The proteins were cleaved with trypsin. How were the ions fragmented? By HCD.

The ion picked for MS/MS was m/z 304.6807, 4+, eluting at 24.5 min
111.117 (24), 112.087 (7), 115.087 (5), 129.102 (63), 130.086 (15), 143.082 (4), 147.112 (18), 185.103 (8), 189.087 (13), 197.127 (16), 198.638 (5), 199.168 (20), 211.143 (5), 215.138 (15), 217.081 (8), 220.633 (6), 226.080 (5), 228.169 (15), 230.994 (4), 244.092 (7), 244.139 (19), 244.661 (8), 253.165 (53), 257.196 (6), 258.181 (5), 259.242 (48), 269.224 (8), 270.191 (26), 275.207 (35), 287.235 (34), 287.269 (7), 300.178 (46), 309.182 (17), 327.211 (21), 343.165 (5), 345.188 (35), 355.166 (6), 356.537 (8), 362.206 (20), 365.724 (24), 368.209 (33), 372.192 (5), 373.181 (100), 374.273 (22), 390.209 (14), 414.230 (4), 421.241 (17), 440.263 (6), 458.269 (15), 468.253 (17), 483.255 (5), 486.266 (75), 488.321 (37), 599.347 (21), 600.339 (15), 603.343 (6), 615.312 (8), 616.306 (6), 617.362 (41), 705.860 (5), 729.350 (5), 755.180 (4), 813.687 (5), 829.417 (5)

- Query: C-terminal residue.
  K (lysine).

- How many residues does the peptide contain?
  10 residues long.

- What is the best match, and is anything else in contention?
  * IRSEIENVKK (99%)

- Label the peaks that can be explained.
  112.09 imm R-17 | 129.10 y1-18 | 130.09 y1-17 | 147.11 y1 | 189.09 internal-SE-28 | 217.08 internal-SE | 226.08 internal-EN-18 | 228.17 internal-VK | 244.09 internal-EN | 244.14 internal-RS | 244.66 y4^2 | 253.17 b2-17 | 257.20 y2-18 | 258.18 y2-17 | 270.19 b2 | 275.21 y2 | 300.18 b5^2 | 309.18 y5^2 | 365.72 y6^2 | 368.21 y9^3 | 373.18 internal-RSE | 374.27 y3 | 421.24 y7-18^2 | 458.27 a4 | 468.25 b4-18 | 486.27 b4 | 488.32 y4 | 599.35 b5 | 600.34 y5-17 | 617.36 y5